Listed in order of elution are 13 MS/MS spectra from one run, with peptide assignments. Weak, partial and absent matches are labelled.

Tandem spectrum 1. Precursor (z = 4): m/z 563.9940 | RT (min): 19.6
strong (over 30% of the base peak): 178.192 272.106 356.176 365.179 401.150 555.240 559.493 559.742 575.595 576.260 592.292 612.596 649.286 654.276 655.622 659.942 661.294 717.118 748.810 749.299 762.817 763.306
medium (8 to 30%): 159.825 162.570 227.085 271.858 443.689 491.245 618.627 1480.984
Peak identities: y4 = 491.25; y5 +T = 592.29; y6++ +H = 365.18; y11++ = 661.29; y14+++ +C[Carbamidomethyl]SR = 575.60; b2 +C[Pyro-carbamidomethyl]K = 272.11; b3 +E = 401.15; b12++ = 762.82; b16+++ = 659.94; y6-H2O++ = 356.18; y9-H2O++ = 555.24; p-H2O++++ = 559.49; p-NH3++++ = 559.74
Shortlist:
  C[Pyro-carbamidomethyl]KEQC[Carbamidomethyl]SRPPTC[Carbamidomethyl]HHTSQEK (low, 40%)
Measured neutral mass: 2251.947 Da

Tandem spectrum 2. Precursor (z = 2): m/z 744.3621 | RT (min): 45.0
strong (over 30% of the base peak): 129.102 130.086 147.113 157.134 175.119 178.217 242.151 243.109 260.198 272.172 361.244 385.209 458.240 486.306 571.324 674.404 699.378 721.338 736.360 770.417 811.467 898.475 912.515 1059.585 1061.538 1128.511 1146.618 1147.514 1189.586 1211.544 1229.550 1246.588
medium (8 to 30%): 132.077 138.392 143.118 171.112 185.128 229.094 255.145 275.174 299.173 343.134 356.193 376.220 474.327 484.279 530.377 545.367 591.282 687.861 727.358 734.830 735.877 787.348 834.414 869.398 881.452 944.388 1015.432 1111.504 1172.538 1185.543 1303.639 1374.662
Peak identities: y1 +K = 147.11; y2 +Q = 275.17; y3 +T = 376.22; y6 +SEE = 721.34; y7 +L = 834.41; y10 +D[Dehydrated]ES = 1147.51; y11 +V = 1246.59; y13 +GA = 1374.66; b2 +LG = 171.11; b3 +A = 242.15; y1-H2O = 129.10; y1-NH3 = 130.09; y11-NH3 = 1229.55; a2 = 143.12
Shortlist:
  LGAVD[Dehydrated]ESLSEETQK (low, 60%)
  LGAVDES[Dehydrated]LSEETQK (very low, 20%)
  LGAVDE[Dehydrated]SLSEETQK (very low, 10%)
Protein: ERO1-like protein alpha (ERO1A, Q96HE7)
Measured neutral mass: 1486.710 Da

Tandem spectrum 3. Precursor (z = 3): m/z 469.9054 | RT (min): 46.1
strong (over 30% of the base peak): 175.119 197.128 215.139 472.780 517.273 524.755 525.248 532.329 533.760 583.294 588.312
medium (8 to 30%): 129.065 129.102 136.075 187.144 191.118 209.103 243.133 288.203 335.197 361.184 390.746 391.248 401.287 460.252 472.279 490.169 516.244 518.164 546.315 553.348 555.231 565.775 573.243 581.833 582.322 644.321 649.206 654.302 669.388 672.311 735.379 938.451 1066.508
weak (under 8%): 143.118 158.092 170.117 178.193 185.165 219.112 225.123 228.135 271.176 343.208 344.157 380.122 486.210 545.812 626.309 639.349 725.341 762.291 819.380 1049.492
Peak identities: y1 +R = 175.12; y2 +I = 288.20; y3 +I = 401.29; y4 +M = 532.33; y5 +H = 669.39; y5++ = 335.20; y8 +D[Dehydrated]GD = 938.45; y9 +Q = 1066.51; y9++ = 533.76; y10++ +V = 583.29; b2 +EI = 243.13; y1-NH3 = 158.09; y2-NH3 = 271.18; y9-NH3 = 1049.49; y9-H2O++ = 524.76; y9-NH3++ = 525.25; b2-H2O = 225.12; a2 = 215.14; internal VQ = 228.14
Shortlist:
  EIVQD[Dehydrated]GDHMIIR (low, 45%)
  EIVQDGD[Dehydrated]HMIIR (low, 40%)
Protein: Retinol-binding protein 1 (RBP1, P09455)
Measured neutral mass: 1406.694 Da

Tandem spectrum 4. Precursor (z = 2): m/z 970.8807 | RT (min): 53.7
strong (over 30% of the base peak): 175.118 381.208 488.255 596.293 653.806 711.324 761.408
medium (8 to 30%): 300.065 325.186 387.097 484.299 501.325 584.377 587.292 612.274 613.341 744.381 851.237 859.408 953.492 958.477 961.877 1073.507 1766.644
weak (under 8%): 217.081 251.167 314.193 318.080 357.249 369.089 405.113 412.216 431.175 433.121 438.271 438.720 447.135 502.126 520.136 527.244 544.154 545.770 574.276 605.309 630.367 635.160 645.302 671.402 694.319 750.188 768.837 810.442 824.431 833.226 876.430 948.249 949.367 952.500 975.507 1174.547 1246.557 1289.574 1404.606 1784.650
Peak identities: y1 +R = 175.12; y4 +GLR = 501.33; y5 +E = 630.37; y6 +M = 761.41; y7 +D = 876.43; y8 +V = 975.51; y8++ = 488.26; y9++ +D = 545.77; y10++ +T = 596.29; y11++ +D = 653.81; y12++ +D = 711.32; y13++ +D = 768.84; b3 +C[Pyro-carbamidomethyl]SS = 318.08; b4 +S = 405.11; b5 +D = 520.14; b6 +D = 635.16; b7 +D = 750.19; b8 +T = 851.24; b16 = 1766.64; y2-NH3 = 314.19; y4-NH3 = 484.30; y5-NH3 = 613.34; y6-NH3 = 744.38; y7-NH3 = 859.41; y8-NH3 = 958.48; y9-NH3 = 1073.51; y10-NH3 = 1174.55; y10-H2O++ = 587.29; y11-NH3 = 1289.57; y12-NH3 = 1404.61; b3-H2O = 300.07; b4-H2O = 387.10; b5-H2O = 502.13; b8-H2O = 833.23; b9-H2O = 948.25; p-H2O++ = 961.88; internal DT = 217.08; internal DTDV = 431.18; internal SDDD = 433.12; internal DDDT = 447.14
Shortlist:
  C[Pyro-carbamidomethyl]SSSDDDTDVDMEGLRR (medium, 70%)
Measured neutral mass: 1939.747 Da

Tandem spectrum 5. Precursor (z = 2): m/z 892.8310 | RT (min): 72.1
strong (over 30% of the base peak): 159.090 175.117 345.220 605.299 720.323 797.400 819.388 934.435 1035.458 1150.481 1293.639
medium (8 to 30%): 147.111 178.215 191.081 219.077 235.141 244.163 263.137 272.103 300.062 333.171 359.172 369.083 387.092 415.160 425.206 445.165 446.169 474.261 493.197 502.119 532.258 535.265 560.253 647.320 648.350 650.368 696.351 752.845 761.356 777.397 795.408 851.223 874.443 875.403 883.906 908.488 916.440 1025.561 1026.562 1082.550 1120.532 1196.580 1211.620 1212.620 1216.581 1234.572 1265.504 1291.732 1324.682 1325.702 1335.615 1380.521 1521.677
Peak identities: y1 +R = 175.12; y3 +GL = 345.22; y4 +E = 474.26; y5 +M = 605.30; y6 +D = 720.32; y7 +V = 819.39; y9 +TD = 1035.46; y10 +D = 1150.48; y11 +D = 1265.50; y12 +D = 1380.52; b8 = 851.22; b3-H2O = 300.06; b4-H2O = 387.09; b5-H2O = 502.12
Shortlist:
  C[Pyro-carbamidomethyl]SSSDDDTDVDMEGLR (medium, 70%)
Measured neutral mass: 1783.647 Da

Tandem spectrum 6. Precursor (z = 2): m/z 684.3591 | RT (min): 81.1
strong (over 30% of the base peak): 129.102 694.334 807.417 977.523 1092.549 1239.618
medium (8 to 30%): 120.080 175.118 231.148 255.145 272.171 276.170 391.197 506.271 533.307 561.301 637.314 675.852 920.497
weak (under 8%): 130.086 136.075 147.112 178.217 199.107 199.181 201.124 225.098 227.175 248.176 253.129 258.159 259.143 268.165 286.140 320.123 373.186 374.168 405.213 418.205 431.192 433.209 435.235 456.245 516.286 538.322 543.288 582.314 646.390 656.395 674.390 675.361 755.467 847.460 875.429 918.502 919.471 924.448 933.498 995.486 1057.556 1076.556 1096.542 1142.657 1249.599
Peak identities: y1 +R = 175.12; y2 +P = 272.17; y3 +Y = 435.24; y4 +A = 506.27; y5 +M = 637.31; y6 +G = 694.33; y7 +L = 807.42; y8 +I = 920.50; y9 +G = 977.52; y10 +D = 1092.55; y11 +F = 1239.62; b2 +KF = 276.17; b3 +D = 391.20; b5 +GI = 561.30; b6 +L = 674.39; b10 = 1096.54; y2-NH3 = 255.15; y3-NH3 = 418.21; b2-H2O = 258.16; b2-NH3 = 259.14; b3-H2O = 373.19; b3-NH3 = 374.17; b4-NH3 = 431.19; b5-H2O = 543.29; a2 = 248.18; a5 = 533.31; a6 = 646.39; p-H2O++ = 675.36; p-NH3++ = 675.85; internal IL-CO = 199.18; internal IL = 227.18; internal DGI = 286.14; internal FDG = 320.12; internal FDGI = 433.21; immonium F = 120.08; immonium Y = 136.08
Shortlist:
  KFDGILGMAYPR (high, 99%)
PTMs: none
Elemental formula: C63H98N16O16S
Theoretical neutral mass: 1366.7067 Da
Protein: Cathepsin D (CTSD, P07339)
Measured neutral mass: 1366.704 Da

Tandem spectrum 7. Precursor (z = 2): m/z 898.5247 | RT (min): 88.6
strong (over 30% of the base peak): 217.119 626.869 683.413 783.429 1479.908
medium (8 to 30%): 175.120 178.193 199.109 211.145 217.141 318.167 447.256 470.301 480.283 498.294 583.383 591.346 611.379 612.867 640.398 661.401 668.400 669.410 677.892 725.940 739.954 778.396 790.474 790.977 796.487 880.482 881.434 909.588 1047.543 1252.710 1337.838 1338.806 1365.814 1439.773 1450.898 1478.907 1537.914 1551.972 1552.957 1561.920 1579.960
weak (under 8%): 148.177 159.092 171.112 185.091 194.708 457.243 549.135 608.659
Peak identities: y2 +PT = 217.12; y3 +T = 318.17; b7 = 796.49; b8 +L = 909.59; b11++ +GSQ = 591.35; b12 +A = 1252.71; b12++ = 626.87; b13 +L = 1365.81; b13++ = 683.41; b14 +L = 1478.91; b14++ = 739.95; b15 +T = 1579.96; b15++ = 790.47; y2-H2O = 199.11; b15-H2O = 1561.92; a14 = 1450.90; internal PL = 211.15; b15++ iso1 = 790.98; b14 iso1 = 1479.91
Shortlist:
  AKRPLMVLGSQALLTPT (fairly high, 90%)
PTMs: none
Elemental formula: C80H142N22O22S
Theoretical neutral mass: 1795.0390 Da
Protein: 2-hydroxyacyl-CoA lyase 2 (ILVBL, A1L0T0)
Measured neutral mass: 1795.035 Da

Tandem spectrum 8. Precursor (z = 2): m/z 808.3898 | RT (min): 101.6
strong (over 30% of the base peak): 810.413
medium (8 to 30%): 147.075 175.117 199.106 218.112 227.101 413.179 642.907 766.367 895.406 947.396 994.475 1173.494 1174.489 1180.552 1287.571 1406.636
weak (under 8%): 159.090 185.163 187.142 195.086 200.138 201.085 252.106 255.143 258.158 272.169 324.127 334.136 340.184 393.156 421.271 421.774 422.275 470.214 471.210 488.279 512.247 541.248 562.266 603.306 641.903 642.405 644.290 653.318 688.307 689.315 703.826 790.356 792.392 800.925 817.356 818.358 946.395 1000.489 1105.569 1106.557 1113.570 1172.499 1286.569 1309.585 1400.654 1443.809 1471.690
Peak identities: y1 +Q = 147.08; y2 +A = 218.11; b3 +GGH = 252.11; b5 +FA = 470.21; b6 +A = 541.25; b7 +F = 688.31; b8 +E = 817.36; b9 +E = 946.40; b11 +PE = 1172.50; y2-NH3 = 201.09
Shortlist:
  GGHFAAFEEPELLAQ (fairly high, 90%)
PTMs: none
Elemental formula: C74H106N18O23
Theoretical neutral mass: 1614.7678 Da
Protein: Epoxide hydrolase 1 (EPHX1, P07099)
Measured neutral mass: 1614.765 Da

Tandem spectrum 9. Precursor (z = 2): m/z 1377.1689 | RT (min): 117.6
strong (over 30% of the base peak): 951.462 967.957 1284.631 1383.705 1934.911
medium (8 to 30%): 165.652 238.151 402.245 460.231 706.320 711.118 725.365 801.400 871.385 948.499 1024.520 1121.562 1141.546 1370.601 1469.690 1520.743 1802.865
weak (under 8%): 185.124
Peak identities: y3 +NLR = 402.25; y6 +HAD = 725.37; y8 +PE = 951.46; y10 +GI = 1121.56; y11 +Y = 1284.63; y12 +V = 1383.71; y13 +H = 1520.74; y17 = 1934.91; y17++ = 967.96; y20++ +FSL = 1141.55; b14 = 1469.69; b17 +YGI = 1802.87; b8-H2O = 801.40
Shortlist:
  SVGLDFSLPGMEHVYGIPEHADNLR (fairly high, 90%)
PTMs: none
Elemental formula: C122H185N33O38S
Theoretical neutral mass: 2752.3279 Da
Protein: Neutral alpha-glucosidase AB (GANAB, Q14697)
Measured neutral mass: 2752.323 Da

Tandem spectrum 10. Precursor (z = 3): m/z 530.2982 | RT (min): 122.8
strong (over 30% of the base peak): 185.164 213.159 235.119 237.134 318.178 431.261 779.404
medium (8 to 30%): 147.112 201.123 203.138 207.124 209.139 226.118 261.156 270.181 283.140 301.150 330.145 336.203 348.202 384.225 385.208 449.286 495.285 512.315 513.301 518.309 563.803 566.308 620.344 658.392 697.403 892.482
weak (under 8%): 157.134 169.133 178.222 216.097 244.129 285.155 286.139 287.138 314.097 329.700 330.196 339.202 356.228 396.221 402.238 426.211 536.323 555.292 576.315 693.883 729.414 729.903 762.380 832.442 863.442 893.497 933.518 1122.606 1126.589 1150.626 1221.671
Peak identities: y2 +AL = 203.14; y6 = 697.40; b2 +HV = 237.13; b3 +V = 336.20; b4 +L = 449.29; b5 +S = 536.32; b7 +QD = 779.40; b8 +I = 892.48; b10 +PH = 1126.59; b10++ = 563.80; b11++ +I = 620.34; b12++ +F = 693.88; y10-H2O = 1122.61; b5-H2O = 518.31; b7-NH3 = 762.38; b10-NH3++ = 555.29; b11-H2O = 1221.67; a2 = 209.14; internal IPH = 348.20; internal PHIFA = 566.31
Shortlist:
  HVVLSQDIPHIFAL (high, 99%)
PTMs: none
Elemental formula: C75H117N19O19
Theoretical neutral mass: 1587.8773 Da
Protein: Prolow-density lipoprotein receptor-related protein 1 (LRP1, Q07954)
Measured neutral mass: 1587.873 Da

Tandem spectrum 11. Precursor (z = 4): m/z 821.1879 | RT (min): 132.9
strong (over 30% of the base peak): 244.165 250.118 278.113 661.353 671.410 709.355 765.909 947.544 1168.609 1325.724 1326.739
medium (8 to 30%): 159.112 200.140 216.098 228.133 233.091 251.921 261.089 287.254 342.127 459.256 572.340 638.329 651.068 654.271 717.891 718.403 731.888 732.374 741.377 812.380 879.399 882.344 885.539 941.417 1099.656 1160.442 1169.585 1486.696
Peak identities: y2 +PK = 244.17; y4 +SQ = 459.26; y5 +I = 572.34; y6 +V = 671.41; y8 +TL = 885.54; y12 = 1325.72; b14++ = 709.36; b15++ +I = 765.91; b8-H2O = 741.38; a2 = 159.11; internal PED = 342.13
Shortlist:
  SVSLEGVSHHAAIEILQNAPEDVTLVISQPK (fairly high, 90%)
PTMs: none
Elemental formula: C144H237N39O48
Theoretical neutral mass: 3280.7303 Da
Protein: Tyrosine-protein phosphatase non-receptor type 13 (PTPN13, Q12923)
Measured neutral mass: 3280.722 Da

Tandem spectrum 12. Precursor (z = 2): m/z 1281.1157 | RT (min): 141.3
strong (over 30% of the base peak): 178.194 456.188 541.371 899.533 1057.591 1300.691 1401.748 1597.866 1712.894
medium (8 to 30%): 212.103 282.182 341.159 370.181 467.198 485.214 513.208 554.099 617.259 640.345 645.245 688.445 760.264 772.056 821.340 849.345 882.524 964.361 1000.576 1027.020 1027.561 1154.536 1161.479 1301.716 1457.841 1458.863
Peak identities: y5 = 541.37; y6 +F = 688.45; y8 +PN = 899.53; y9 +T = 1000.58; y10 +G = 1057.59; y12 +GW = 1300.69; y13 +T = 1401.75; y15 +PV = 1597.87; y16 +D = 1712.89; y19++ +PGW = 1027.02; b8 = 849.35; b9 +D = 964.36; y8-NH3 = 882.52; b7-H2O = 645.25; a8 = 821.34; internal PN = 212.10; internal PAL = 282.18; internal PGW = 341.16; internal PGWD = 456.19; internal PNFPAL = 640.35
Shortlist:
  GFC[Carbamidomethyl]SGPGWDPVTGWGTPNFPALLK (fairly high, 90%)
PTMs: carbamidomethylation on C3
Elemental formula: C120H169N29O32S
Theoretical neutral mass: 2560.2209 Da
Protein: Tripeptidyl-peptidase 1 (TPP1, O14773)
Measured neutral mass: 2560.217 Da

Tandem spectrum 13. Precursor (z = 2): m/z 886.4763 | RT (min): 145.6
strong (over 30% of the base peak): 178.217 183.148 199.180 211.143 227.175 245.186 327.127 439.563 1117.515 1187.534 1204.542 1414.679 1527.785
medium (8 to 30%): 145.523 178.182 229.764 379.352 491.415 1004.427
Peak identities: y2 +LL = 245.19; b8 = 1004.43; b9 +L = 1117.52; b10 +S = 1204.54; b12 +PI = 1414.68; b13 +L = 1527.79; y2-H2O = 227.18; b3-H2O = 327.13; b10-NH3 = 1187.53; internal PI-CO = 183.15; internal PI = 211.14
Shortlist:
  ENTLMFMHLSPILLL (fairly high, 90%)
PTMs: none
Elemental formula: C82H134N18O21S2
Theoretical neutral mass: 1770.9412 Da
Protein: NADH-ubiquinone oxidoreductase chain 4 (MT-ND4, P03905)
Measured neutral mass: 1770.938 Da

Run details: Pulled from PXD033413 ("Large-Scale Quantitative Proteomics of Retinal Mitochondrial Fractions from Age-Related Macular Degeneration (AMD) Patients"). Organism of origin: Homo sapiens. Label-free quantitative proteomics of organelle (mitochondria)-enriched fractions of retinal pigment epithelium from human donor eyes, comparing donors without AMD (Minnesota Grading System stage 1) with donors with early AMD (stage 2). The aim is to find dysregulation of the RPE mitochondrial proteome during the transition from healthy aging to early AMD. Sample conditions: material: retinal pigment epithelium, organelle-enriched fraction; clinical group: early AMD (Minnesota Grading System stage 2). For digestion, trypsin was used. Instrument | Orbitrap Fusion Lumos.